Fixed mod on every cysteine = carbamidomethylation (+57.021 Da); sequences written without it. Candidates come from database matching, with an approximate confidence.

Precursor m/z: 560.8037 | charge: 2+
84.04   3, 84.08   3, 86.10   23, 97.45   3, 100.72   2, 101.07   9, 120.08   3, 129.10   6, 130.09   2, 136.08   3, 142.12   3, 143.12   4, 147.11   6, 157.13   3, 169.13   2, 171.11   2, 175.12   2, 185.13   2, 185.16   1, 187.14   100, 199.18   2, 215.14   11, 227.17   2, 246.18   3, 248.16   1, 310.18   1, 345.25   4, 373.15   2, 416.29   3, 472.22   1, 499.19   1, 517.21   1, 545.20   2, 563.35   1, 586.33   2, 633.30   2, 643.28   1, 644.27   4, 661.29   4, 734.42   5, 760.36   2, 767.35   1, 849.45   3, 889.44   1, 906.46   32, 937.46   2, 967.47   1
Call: TIGDGNFAVVK
Confidence in the match: very high, 99%
Could also be: none close
Mods: none
Chemical formula: C50H81N13O16
Mass error: +0.4 ppm
Intensity explained: 75%
Order not shown by the fragments: T1-I2, G5-N6
Ions assigned: K-NH3 immonium 84.08; L/I immonium 86.10; F immonium 120.08; y1-H2O 129.10; y1-NH3 130.09; IG-CO internal 143.12; y1 147.11; IG internal 171.11; a2 187.14; b2 215.14; y2 246.18; y3 345.25; y4 416.29; y5 563.35; y7 734.42; y8 849.45; y9-NH3 889.44; y9 906.46

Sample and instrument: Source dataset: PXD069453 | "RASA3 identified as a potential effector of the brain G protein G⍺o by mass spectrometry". The sample was taken from Mus musculus. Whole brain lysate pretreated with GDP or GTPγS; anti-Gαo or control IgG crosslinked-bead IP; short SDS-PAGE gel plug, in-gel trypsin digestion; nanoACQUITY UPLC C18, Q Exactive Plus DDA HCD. Conditions of this sample: material: whole brain lysate immunoprecipitate; treatment: anti-Gαo IP, GDP; dose: 100 µM nucleotide; extract: gel plug in-gel tryptic digest. Digestion enzyme: trypsin. Instrument and fragmentation method: Q Exactive Plus, HCD.